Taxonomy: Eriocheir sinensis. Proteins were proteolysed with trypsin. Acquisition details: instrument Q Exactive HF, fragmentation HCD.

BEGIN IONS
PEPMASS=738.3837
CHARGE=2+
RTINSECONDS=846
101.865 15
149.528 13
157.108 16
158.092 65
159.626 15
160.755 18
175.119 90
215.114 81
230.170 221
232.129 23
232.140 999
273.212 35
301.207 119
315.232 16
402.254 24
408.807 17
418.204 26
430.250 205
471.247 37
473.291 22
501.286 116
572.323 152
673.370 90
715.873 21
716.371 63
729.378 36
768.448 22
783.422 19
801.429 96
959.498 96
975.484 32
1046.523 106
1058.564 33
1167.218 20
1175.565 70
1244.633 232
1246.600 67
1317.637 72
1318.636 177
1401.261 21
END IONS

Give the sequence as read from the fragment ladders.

Precursor neutral mass is 1474.753 Da (m/z 738.3837, charge state 2+).

y-ion series, C-terminus onward, starting at 19.018 (water plus a proton):
y1 175.119: +156.101 = R
y2 232.140: +57.021 = G
y? 418.204: +186.064 = a gap that fits W, or A + D, or E + G (order open)
y? 975.484: +557.280 = a stretch that the mass alone does not identify
y? 1046.523: +71.039 = A
y? 1175.565: +129.042 = E
From the last y ion up to MH+: 300.20 = A with the terminal +229.16

The b series is read from the N-terminus and starts from a proton (1.007):
b1 301.207: +300.200 = A with the terminal +229.16
b2 430.250: +129.043 = E
b3 501.286: +71.036 = A
b4 572.323: +71.037 = A
b5 673.370: +101.047 = T
b6 801.429: +128.059 = Q
b8 959.498: +158.069 = a gap that fits A + S, or G + T (order open)
b9 1058.564: +99.066 = V
b? 1244.633: +186.069 = a gap that fits W, or A + D, or E + G (order open)
Whole peptide (MH+, less water) minus the last b ion: 213.12 = a gap that fits G + R, or N + V (order open)

Sequence with mass gaps: [TMT6plex]-AEAATQ[gap 158.069]V[gap 186.069]GR.

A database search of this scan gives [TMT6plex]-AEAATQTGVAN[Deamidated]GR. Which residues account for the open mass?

158.069 = TG (calculated 158.069)
186.069 = AN[Deamidated] (calculated 186.064)
Total: 1474.758 Da calculated, 1474.753 Da from the precursor.

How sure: 99%
Assignments: 175.119 -> y1 | 232.140 -> y2 | 418.204 -> y4 | 975.484 -> y10 | 1046.523 -> y11 | 1175.565 -> y12 | 301.207 -> b1 | 430.250 -> b2 | 501.286 -> b3 | 572.323 -> b4 | 673.370 -> b5 | 801.429 -> b6 | 959.498 -> b8 | 1058.564 -> b9 | 1244.633 -> b11 | 157.108 -> y1-H2O | 158.092 -> y1-NH3 | 215.114 -> y2-NH3 | 783.422 -> b6-H2O | 273.212 -> a1 | 402.254 -> a2 | 473.291 -> a3 | 729.378 -> precursor-H2O²⁺ | 230.170 -> tag ion